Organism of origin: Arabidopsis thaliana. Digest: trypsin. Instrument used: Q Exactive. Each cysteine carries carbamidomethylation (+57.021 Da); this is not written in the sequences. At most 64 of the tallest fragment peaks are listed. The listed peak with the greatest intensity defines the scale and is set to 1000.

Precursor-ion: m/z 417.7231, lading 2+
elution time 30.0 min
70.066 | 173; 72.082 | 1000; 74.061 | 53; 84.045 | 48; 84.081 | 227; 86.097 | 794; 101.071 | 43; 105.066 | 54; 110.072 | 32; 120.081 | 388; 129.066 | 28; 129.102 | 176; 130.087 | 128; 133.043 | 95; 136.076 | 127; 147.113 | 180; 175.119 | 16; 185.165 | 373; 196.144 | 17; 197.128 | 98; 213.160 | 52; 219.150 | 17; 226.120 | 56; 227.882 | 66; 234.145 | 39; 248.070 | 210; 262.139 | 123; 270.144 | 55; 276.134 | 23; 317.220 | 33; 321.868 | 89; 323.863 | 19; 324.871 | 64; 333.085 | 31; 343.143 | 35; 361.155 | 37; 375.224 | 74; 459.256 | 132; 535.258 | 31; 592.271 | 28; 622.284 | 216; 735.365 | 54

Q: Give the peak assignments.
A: [(147.11, "y1 +K"), (262.14, "y2 +D"), (375.22, "y3 +I"), (535.26, "y4 +C"), (622.28, "y5 +S"), (735.37, "y6 +L"), (213.16, "b2 +VL"), (129.10, "y1-18"), (130.09, "y1-17"), (185.17, "a2"), (248.07, "int. SC"), (343.14, "int. LSC-18"), (361.16, "int. LSC"), (72.08, "imm(V)"), (84.08, "imm(K-17)"), (86.10, "imm(L/I)"), (133.04, "imm(C(cam))")]

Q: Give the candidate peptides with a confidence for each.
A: VLSCIDK - near certain